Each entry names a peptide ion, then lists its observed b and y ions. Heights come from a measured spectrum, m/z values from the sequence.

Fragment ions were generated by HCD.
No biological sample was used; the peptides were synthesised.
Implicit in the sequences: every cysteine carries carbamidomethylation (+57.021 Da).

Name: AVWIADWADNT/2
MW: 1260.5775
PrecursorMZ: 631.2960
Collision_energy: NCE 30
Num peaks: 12
120.07 38 y_1
171.11 42 b_2
234.11 21 y_2
349.14 5 y_3
357.19 100 b_3
420.17 4 y_4
470.28 22 b_4
541.31 13 b_5
606.25 8 y_5
656.34 8 b_6
842.42 7 b_7
1091.48 3 y_9

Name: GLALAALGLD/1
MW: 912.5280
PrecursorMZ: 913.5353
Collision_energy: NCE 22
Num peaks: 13
242.15 3 b_3
304.15 2 y_3
355.23 10 b_4
417.23 7 y_4
426.27 26 b_5
488.27 20 y_5
497.31 94 b_6
559.31 12 y_6
610.39 100 b_7
667.41 82 b_8
672.39 7 y_7
743.43 3 y_8
780.50 69 b_9

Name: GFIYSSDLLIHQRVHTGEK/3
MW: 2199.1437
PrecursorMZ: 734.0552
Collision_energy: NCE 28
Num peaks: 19
147.11 2 y_1
205.10 11 b_2
318.18 11 b_3
434.22 4 y_4
481.24 2 b_4
546.29 3 y_9^2
571.28 2 y_5
602.83 3 y_10^2
659.37 3 y_11^2
715.91 9 y_12^2
773.43 8 y_13^2
816.94 20 y_14^2
860.46 62 y_15^2
934.49 4 b_16^2
941.99 100 y_16^2
954.51 3 y_8
998.53 24 y_17^2
1091.57 3 y_9
1204.65 3 y_10

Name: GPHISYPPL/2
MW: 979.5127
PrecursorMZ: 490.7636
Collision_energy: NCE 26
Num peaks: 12
132.10 3 y_1
229.15 100 y_2
292.14 4 b_3
326.21 100 y_3
328.16 2 b_6^2
376.69 68 b_7^2
405.22 5 b_4
425.22 16 b_8^2
489.27 2 y_4
492.26 5 b_5
655.32 59 b_6
752.37 45 b_7